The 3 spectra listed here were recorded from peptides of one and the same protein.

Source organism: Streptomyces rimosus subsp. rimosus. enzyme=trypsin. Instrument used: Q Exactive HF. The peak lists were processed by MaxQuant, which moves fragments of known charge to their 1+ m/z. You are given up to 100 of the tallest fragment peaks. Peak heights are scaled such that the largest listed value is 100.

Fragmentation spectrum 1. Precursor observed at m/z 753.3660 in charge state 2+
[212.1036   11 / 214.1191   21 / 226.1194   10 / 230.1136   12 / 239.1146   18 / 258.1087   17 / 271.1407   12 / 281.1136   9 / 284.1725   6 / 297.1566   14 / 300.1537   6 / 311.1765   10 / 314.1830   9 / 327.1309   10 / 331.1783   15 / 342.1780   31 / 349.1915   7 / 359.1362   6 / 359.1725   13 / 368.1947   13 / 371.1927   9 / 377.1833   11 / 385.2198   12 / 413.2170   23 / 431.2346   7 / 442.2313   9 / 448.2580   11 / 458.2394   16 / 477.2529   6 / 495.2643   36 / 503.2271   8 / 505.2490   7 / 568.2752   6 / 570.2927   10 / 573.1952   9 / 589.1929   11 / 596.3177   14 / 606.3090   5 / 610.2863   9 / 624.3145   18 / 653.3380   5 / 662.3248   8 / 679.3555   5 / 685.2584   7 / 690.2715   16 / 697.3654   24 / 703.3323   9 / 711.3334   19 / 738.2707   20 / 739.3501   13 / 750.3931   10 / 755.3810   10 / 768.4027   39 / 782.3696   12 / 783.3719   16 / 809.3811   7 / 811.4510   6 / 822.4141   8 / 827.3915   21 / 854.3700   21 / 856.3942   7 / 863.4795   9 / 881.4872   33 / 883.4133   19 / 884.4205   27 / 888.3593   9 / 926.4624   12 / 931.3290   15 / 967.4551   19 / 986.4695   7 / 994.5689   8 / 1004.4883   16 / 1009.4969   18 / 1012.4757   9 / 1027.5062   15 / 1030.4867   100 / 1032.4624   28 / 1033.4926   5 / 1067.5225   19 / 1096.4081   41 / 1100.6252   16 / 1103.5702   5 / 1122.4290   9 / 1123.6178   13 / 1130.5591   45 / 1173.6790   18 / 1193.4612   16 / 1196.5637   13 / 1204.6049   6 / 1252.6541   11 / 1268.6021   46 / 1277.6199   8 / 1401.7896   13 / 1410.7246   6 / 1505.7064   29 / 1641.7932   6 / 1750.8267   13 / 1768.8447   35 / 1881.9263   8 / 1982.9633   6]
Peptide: AGTFVFTATDGGYAK (99%)
Assigned peaks: 1030.4867 is y10, 711.3334 is y7, 883.4133 is y9, 458.2394 is b5-H2O, 359.1725 is b4-H2O, 230.1136 is b3, 782.3696 is y8, 377.1833 is b4, 212.1036 is b3-H2O, 610.2863 is y6, 1012.4757 is y10-H2O

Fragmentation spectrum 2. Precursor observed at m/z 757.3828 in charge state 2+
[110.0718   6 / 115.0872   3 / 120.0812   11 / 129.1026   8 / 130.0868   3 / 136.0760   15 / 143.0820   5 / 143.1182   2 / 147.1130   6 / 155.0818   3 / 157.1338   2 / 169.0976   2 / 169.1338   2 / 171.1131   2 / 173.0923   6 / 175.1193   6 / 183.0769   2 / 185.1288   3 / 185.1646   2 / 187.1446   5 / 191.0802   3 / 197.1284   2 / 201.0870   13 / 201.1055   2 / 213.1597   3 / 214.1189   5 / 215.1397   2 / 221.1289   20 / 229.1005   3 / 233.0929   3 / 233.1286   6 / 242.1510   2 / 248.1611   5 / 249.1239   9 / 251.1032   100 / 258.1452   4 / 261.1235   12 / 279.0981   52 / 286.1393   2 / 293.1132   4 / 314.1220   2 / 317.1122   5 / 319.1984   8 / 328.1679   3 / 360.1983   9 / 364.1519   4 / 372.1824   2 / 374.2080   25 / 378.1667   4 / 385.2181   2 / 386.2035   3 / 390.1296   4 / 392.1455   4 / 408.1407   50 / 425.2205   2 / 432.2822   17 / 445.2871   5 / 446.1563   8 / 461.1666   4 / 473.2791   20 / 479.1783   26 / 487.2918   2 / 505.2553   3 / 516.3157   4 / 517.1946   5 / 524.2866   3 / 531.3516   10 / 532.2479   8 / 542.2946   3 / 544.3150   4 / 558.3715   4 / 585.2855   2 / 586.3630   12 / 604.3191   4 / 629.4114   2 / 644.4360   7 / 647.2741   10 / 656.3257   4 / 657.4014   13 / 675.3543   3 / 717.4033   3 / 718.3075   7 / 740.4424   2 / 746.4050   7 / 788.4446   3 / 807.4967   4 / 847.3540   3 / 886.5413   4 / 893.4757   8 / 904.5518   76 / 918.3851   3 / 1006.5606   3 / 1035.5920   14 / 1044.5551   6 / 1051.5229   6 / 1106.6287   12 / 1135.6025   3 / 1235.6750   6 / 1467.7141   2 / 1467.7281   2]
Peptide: DYEAMPYLVLATK (99%)
Assigned peaks: 251.1032 is a2, 904.5518 is y8, 279.0981 is b2, 408.1407 is b3, 479.1783 is b4, 374.2080 is int. PYL, 473.2791 is int. PYLV, 432.2822 is y4, 136.0760 is imm(Y), 1035.5920 is y9, 201.0870 is int. EA, 657.4014 is int. PYLVLA, 586.3630 is int. PYLVL, 261.1235 is int. PY, 1106.6287 is y10, 531.3516 is y5, 319.1984 is y3, 129.1026 is y1-H2O, 644.4360 is y6, 1235.6750 is y11, 173.0923 is int. AT, 147.1130 is y1, 233.1286 is int. PY-CO, 248.1611 is y2, 293.1132 is int. YE, 364.1519 is int. YEA, 807.4967 is y7, 390.1296 is b3-H2O, 461.1666 is b4-H2O, 886.5413 is y8-H2O, 229.1005 is int. MP, 185.1288 is int. LA, 155.0818 is int. AT-H2O, 130.0868 is y1-NH3, 213.1597 is int. LV, 185.1646 is int. LV-CO, 201.1055 is int. MP-CO, 157.1338 is int. LA-CO, 183.0769 is int. EA-H2O

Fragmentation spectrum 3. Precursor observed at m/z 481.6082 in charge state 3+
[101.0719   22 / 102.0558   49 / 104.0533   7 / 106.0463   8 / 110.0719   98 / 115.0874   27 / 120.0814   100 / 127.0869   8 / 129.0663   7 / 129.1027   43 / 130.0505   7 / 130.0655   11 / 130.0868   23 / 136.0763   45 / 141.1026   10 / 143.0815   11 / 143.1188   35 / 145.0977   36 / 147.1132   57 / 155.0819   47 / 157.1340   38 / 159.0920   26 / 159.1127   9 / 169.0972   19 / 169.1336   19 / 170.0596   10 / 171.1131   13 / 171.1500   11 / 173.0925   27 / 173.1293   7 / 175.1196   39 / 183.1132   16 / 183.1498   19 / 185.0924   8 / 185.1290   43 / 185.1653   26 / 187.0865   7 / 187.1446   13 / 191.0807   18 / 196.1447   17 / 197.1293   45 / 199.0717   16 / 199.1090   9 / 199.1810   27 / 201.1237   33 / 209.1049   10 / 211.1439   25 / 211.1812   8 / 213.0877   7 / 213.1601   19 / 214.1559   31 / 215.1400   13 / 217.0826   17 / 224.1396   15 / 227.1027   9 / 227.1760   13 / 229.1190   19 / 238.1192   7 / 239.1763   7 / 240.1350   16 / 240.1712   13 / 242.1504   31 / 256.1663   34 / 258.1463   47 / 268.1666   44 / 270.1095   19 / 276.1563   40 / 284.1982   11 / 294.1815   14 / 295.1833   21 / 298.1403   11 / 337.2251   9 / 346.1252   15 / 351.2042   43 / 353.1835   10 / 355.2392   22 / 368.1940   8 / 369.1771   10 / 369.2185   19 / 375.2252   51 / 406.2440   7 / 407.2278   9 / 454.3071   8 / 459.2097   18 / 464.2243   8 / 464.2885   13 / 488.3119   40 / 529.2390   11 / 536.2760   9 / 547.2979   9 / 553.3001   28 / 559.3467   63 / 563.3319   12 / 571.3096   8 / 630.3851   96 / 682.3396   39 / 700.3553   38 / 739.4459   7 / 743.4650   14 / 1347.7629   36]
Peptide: QIISEELAAIVEK (99%)
Assigned peaks: 630.3851 is y6, 559.3467 is y5, 147.1132 is y1, 375.2252 is y3, 102.0558 is imm(E), 258.1463 is y2-H2O, 129.1027 is y1-H2O, 276.1563 is y2, 488.3119 is y4, 682.3396 is b6-H2O, 700.3553 is b6, 256.1663 is int. LAA, 214.1559 is a2, 242.1504 is b2, 553.3001 is b5-H2O, 130.0868 is y1-NH3, 355.2392 is b3, 101.0719 is a1, 459.2097 is int. ISEE, 224.1396 is b2-H2O, 346.1252 is int. SEE, 743.4650 is y7, 284.1982 is int. AIV, 337.2251 is b3-H2O, 571.3096 is b5

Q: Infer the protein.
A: DNA gyrase subunit A (gyrA2, A0ABY3Z2N0).

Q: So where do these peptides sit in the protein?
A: QIISEELAAIVEK (490-502), DYEAMPYLVLATK (629-641), AGTFVFTATDGGYAK (737-751).

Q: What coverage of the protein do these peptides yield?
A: Sequence coverage: 41/874 residues, 5%.